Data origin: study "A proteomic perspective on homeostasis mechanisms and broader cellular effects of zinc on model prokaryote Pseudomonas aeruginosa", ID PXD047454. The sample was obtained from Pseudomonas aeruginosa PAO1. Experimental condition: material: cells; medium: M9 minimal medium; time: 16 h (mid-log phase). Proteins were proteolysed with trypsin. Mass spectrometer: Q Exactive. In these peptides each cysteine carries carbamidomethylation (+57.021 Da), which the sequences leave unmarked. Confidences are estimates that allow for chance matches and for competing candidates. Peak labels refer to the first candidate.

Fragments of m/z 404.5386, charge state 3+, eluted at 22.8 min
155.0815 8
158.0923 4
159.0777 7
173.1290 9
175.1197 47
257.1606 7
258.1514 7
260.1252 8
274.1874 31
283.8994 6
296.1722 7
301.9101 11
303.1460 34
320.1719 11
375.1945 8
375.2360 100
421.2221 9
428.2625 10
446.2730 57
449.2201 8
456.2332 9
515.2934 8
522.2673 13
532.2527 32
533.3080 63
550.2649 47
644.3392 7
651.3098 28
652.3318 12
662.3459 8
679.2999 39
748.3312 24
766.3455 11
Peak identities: 175.1197 is y1 +R, 274.1874 is y2 +V, 375.2360 is y3 +T, 446.2730 is y4 +A, 533.3080 is y5 +S, 662.3459 is y6 +E, 320.1719 is b2 +YR, 449.2201 is b3 +E, 550.2649 is b4 +T, 679.2999 is b5 +E, 766.3455 is b6 +S, 158.0923 is y1-17, 257.1606 is y2-17, 428.2625 is y4-18, 515.2934 is y5-18, 258.1514 is y5-18(2+), 644.3392 is y6-18, 303.1460 is b2-17, 532.2527 is b4-18, 748.3312 is b6-18, 421.2221 is a3, 522.2673 is a4, 651.3098 is a5, 159.0777 is internal-SA, 260.1252 is internal-SAT
Possible sequences: {"YRETESATVR": "99%"}
Modifications: none; Elemental formula: C50H82N16O19; Intensity explained: 90%; Bonds covered: 8 of 9; Measured neutral mass: 1210.594 Da; Residues the ladder does not order: Y1-R2